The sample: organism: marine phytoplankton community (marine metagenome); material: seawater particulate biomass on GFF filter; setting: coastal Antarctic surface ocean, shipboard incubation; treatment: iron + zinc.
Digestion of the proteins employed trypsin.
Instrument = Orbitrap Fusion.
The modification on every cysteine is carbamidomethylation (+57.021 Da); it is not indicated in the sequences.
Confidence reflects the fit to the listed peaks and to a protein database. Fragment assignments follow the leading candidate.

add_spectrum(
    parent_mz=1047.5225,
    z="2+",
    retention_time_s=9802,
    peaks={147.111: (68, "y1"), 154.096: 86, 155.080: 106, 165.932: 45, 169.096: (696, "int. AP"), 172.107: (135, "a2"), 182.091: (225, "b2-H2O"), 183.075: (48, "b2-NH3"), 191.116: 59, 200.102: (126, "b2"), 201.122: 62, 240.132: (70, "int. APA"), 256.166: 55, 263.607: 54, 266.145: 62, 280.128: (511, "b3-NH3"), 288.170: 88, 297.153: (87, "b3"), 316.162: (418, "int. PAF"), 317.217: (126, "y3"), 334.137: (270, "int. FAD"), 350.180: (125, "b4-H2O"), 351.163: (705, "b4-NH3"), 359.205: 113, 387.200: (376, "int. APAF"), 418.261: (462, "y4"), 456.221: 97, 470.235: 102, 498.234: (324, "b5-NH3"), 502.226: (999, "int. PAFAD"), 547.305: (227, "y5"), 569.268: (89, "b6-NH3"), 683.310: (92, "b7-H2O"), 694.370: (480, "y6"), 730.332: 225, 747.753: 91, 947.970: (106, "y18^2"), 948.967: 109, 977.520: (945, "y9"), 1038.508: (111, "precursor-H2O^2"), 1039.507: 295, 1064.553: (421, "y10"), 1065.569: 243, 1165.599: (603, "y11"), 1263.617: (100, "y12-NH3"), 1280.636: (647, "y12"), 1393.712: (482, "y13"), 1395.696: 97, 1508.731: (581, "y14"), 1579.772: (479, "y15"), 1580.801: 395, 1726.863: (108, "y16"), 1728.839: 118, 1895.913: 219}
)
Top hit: QAPAFADLDTSPSVFETGIK
Confidence in the match: high
Mods: none
Chemical formula: C94H144N22O32
Calculated mass: 2093.0317 Da
Intensity explained: 81%
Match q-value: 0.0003
Precursor neutral mass: 2093.030 Da
Residues whose order the peaks leave open: Q1-A2, P12-V14, G18-I19